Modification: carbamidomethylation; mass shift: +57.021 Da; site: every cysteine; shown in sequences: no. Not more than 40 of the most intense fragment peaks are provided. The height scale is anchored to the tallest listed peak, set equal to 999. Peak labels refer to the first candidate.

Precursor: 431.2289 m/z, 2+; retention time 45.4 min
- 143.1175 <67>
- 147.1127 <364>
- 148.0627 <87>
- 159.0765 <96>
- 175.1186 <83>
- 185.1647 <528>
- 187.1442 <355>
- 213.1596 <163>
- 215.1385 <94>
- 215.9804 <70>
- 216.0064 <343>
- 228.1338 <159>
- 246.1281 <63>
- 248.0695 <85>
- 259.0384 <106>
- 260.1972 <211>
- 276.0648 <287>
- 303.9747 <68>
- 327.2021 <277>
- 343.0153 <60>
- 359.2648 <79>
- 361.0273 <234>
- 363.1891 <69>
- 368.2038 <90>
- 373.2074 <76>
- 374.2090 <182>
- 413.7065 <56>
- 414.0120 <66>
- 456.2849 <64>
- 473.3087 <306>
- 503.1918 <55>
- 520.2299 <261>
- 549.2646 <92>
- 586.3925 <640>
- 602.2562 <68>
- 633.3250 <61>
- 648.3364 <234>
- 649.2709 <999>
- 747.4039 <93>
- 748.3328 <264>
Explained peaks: y1 147.1127 | y2 260.1972 | y3 359.2648 | y4 473.3087 | y5 586.3925 | b2 276.0648 | b4 503.1918 | b5 602.2562 | y4-NH3 456.2849 | a2 248.0695 | internal-LNV 327.2021
Peptide: DCLNVLK
Chance of being right: 0.99
Modifications: only the fixed ones
Monoisotopic mass: 860.4426 Da
Matched intensity: 32%
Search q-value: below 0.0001
Protein match: Prefoldin subunit 5 (PFDN5, Q8HYI9)
Position in protein: 48-54
Observed mass: 860.443 Da

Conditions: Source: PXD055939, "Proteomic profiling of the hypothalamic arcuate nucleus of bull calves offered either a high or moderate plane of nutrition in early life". The specimen is from Bos taurus. Experimental condition: material: hypothalamic arcuate nucleus. Protease used: trypsin. For these measurements the instrument was Q Exactive HF and fragmentation was done by HCD.